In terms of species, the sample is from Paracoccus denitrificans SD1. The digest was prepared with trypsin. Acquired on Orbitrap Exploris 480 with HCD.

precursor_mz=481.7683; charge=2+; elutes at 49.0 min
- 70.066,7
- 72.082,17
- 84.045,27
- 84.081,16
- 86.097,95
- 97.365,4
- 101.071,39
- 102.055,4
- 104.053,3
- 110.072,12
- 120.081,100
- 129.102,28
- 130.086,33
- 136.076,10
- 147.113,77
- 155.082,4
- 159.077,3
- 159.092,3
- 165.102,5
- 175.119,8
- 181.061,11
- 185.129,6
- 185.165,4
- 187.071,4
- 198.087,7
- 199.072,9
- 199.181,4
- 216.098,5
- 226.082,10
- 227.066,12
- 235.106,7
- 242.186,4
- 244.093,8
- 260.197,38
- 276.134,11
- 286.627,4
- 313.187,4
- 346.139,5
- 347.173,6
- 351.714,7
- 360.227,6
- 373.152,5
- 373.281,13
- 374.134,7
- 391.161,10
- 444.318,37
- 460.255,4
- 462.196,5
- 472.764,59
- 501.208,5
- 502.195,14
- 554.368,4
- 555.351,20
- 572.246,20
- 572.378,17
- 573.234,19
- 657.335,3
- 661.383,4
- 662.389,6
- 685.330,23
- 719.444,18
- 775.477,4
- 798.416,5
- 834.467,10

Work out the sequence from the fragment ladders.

Precursor m/z = 481.7683, charge = 2+, neutral mass = 961.522 Da.

The y ladder begins at 19.018 (water plus a proton) and is read from the C-terminus:
y1 147.113: +128.095 = K
y2 260.197: +113.084 = L/I
y3 373.281: +113.084 = L/I
y4 444.318: +71.037 = A
y5 572.378: +128.060 = Q
y6 719.444: +147.066 = F
y7 834.467: +115.023 = D
From the last y ion to the whole peptide (MH+): 128.06 = Q

b series, reading in from the N-terminus, initial value a proton (1.007):
b2 244.093: +243.086 = a gap (could be D + Q, or E + N, or G + W, in either order)
b3 391.161: +147.068 = F

Peptide: QDFQALIK | calculated mass: 961.523 Da. The masses do not tell L from I, so that choice is not read from the ladders.

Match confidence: high, 99%
Assigned peaks: immonium F at 120.081, immonium L/I at 86.097, y_1 at 147.113, precursor-H2O 2+ at 472.764, a_1 at 101.071, y_2 at 260.197, y_4 at 444.318, y_1-NH3 at 130.086, y_1-H2O at 129.102, immonium Q-NH3 at 84.045, b_6-H2O at 685.330, y_5-NH3 at 555.351, b_5-H2O at 572.246, b_5-NH3 at 573.234, y_6 at 719.444, y_5 at 572.378, immonium K-NH3 at 84.081, b_4-NH3 at 502.195, y_3 at 373.281, b_2-NH3 at 227.066, internal FQ at 276.134, b_3 at 391.161, y_7 at 834.467, b_2-H2O at 226.082, b_2 at 244.093, b_3-NH3 at 374.134, y_6-NH3 2+ at 351.714, internal FQA at 347.173, internal AL at 185.129, y_6 2+ at 360.227, b_4-H2O at 501.208, b_7-H2O at 798.416, a_2 at 216.098, internal DFQA at 462.196, b_3-H2O at 373.152, internal FQAL at 460.255, y_2-H2O at 242.186, internal QAL at 313.187